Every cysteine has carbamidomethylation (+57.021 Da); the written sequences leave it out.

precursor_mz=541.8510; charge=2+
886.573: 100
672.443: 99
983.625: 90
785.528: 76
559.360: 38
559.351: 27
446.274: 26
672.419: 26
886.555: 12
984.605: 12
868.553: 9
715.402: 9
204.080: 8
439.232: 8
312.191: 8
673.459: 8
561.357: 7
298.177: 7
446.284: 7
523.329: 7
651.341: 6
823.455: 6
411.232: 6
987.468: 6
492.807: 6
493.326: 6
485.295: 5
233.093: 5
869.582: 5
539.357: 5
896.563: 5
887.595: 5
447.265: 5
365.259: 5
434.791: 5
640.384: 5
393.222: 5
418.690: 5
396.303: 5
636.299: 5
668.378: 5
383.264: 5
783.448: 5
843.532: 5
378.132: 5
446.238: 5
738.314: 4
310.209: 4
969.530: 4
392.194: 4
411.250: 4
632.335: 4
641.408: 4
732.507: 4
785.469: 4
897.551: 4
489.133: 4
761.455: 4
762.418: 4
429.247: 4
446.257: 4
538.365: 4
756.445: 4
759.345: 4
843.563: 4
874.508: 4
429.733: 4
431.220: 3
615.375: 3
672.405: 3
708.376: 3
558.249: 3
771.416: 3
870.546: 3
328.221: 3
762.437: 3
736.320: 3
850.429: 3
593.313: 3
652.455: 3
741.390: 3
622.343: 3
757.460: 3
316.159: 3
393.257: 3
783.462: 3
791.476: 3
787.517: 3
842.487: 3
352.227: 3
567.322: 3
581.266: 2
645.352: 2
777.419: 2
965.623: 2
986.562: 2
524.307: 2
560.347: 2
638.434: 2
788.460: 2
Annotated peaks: [(886.573, "y8"), (672.443, "y6"), (983.625, "y9"), (785.528, "y7"), (559.360, "y5"), (446.274, "y4"), (312.191, "int PTL"), (298.177, "b3"), (434.791, "y8-H2O++"), (732.507, "b7-H2O"), (429.247, "y4-NH3"), (538.365, "int PTLLI"), (316.159, "y3-NH3"), (965.623, "y9-H2O")]
Leading candidate: VPTLLIIGTR
How sure: 99%
Lower-ranked matches: none
PTMs: none; Elemental formula: C50H91N13O13; Monoisotopic mass: 1081.6859 Da; Precursor error: +1.4 ppm; Matched intensity: 52%; Cleavages seen: 6 of 9

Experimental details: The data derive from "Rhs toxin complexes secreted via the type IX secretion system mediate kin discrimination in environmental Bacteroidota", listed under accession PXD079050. Organism: Chryseobacterium nematophagum. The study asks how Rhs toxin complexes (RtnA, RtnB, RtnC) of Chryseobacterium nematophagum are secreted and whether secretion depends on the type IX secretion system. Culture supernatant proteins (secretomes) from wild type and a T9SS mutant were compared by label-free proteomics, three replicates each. Experimental condition: material: culture supernatant (secreted proteins); time: overnight culture; extract: TCA precipitation. Proteins were subjected to digestion with trypsin. Measured on timsTOF HT.